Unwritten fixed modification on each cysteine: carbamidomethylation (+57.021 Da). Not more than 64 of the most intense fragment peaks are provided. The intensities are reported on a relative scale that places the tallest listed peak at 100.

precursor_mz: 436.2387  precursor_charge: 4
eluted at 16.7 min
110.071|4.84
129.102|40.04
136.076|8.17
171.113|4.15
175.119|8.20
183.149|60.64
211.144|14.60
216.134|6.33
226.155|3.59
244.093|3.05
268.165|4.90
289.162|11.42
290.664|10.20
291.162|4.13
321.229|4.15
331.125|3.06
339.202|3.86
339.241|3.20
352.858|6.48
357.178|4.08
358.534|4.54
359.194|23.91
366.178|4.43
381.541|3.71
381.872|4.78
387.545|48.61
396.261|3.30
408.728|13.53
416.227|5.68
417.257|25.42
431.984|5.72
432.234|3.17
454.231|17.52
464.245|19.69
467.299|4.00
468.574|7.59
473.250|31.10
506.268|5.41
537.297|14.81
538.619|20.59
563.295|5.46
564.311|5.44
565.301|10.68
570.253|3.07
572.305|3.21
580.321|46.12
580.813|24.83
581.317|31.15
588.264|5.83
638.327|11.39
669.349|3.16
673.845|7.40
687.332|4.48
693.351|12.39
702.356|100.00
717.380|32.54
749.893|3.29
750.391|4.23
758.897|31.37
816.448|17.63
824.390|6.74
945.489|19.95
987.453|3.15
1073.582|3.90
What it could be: {"KPIGADSKEVHYKNR": "99%"}
Theoretical neutral mass: 1740.9271 Da
Error: -0.8 ppm
Intensity explained: 90%
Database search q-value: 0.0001
Source protein: Four and a half LIM domains protein 1 (FHL1, Q13642)
Location: 45-59
Species: Homo sapiens
Residues whose order the peaks leave open: none
Matched peaks: 175.119 -> y1, 289.162 -> y2, 417.257 -> y3, 580.321 -> y4, 290.664 -> y4^2, 717.380 -> y5, 359.194 -> y5^2, 816.448 -> y6, 408.728 -> y6^2, 945.489 -> y7, 473.250 -> y7^2, 1073.582 -> y8, 537.297 -> y8^2, 358.534 -> y8^3, 580.813 -> y9^2, 387.545 -> y9^3, 638.327 -> y10^2, 673.845 -> y11^2, 702.356 -> y12^2, 468.574 -> y12^3, 758.897 -> y13^2, 506.268 -> y13^3, 538.619 -> y14^3, 226.155 -> b2, 339.241 -> b3, 396.261 -> b4, 467.299 -> b5, 563.295 -> y4-NH3, 464.245 -> y7-H2O^2, 572.305 -> y9-NH3^2, 693.351 -> y12-H2O^2, 749.893 -> y13-H2O^2, 750.391 -> y13-NH3^2, 321.229 -> b3-H2O, 564.311 -> b6-H2O, 565.301 -> b6-NH3, 431.984 -> parent-NH3^4, 581.317 -> parent^3, 171.113 -> internal IG, 183.149 -> internal PI-CO, 211.144 -> internal PI, 216.134 -> internal SK, 244.093 -> internal GAD, 268.165 -> internal PIG, 331.125 -> internal GADS, 339.202 -> internal PIGA, 357.178 -> internal IGAD, 366.178 -> internal EVH, 454.231 -> internal PIGAD, 110.071 -> imm(H), 136.076 -> imm(Y), 432.234 -> parent-NH3^4 isotope

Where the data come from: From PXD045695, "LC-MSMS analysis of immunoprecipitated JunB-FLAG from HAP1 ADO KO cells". The sample comes from Homo sapiens. Experimental condition: strain: HAP1; material: cells; genotype: ADO knockout, transfected with JUNB-FLAG plasmid; health: chronic myelogenous leukemia derived cell line; treatment: non-targeting control siRNA; dose: 25 nM siRNA; medium: IMDM; extract: JUNB-FLAG immunoprecipitation (Flag-Trap), Arg-C digest. Spectra were acquired by HCD fragmentation; the instrument was Orbitrap Eclipse.